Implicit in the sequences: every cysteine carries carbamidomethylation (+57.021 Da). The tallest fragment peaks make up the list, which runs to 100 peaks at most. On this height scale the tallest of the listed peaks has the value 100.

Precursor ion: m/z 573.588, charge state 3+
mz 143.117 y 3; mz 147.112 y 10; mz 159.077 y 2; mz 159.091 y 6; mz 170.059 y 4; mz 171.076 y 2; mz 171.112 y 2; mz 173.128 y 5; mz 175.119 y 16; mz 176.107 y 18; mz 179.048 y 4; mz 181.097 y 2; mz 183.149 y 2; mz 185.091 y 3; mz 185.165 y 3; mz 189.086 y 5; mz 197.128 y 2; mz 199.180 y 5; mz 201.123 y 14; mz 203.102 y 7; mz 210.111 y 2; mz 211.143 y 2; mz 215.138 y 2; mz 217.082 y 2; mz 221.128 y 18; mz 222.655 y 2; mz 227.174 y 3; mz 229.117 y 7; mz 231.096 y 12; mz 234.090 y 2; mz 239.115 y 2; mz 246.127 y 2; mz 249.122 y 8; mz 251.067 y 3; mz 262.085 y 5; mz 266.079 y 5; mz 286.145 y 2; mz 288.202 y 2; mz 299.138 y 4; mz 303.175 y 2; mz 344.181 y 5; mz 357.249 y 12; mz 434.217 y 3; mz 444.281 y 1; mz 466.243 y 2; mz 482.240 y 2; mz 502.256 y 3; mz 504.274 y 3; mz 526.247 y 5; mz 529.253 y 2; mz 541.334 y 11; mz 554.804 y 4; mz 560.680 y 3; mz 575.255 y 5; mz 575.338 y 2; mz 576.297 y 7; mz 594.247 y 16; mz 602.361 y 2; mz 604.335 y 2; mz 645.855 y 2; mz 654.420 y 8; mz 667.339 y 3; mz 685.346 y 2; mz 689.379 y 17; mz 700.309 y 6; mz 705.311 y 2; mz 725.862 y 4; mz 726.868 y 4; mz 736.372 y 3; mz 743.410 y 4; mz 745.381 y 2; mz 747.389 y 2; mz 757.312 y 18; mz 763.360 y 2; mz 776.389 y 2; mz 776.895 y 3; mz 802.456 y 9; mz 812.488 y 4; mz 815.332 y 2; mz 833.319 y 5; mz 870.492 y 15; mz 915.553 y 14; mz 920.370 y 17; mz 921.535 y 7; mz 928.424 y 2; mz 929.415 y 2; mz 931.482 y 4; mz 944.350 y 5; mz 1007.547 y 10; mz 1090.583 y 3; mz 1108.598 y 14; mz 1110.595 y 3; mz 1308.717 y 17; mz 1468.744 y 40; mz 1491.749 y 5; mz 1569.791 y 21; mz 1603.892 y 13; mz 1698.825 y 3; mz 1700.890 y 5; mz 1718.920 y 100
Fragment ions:
m/z 175.119: y1
m/z 303.175: y2
m/z 434.217: y3
m/z 594.247: y4
m/z 757.312: y5
m/z 920.370: y6
m/z 229.117: b2
m/z 700.309: b7
m/z 201.123: a2
Peptide: VEAEDVGVYYCMQR - 90%
PTMs: only the fixed ones; Chemical formula: C73H111N19O25S2; Explained intensity: 14%; Bonds covered: 8 of 13; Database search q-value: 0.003; Protein match: Immunoglobulin kappa variable 2-40 (IGKV2-40, A0A087WW87); Taxon: Homo sapiens

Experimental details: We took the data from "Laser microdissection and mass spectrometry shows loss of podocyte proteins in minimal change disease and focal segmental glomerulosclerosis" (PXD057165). Sample species: Homo sapiens. Experimental condition: material: kidney glomeruli (laser-microdissected, FFPE biopsy); clinical group: membranous nephropathy. Digestion protease: trypsin. Instrument for these spectra: Q Exactive.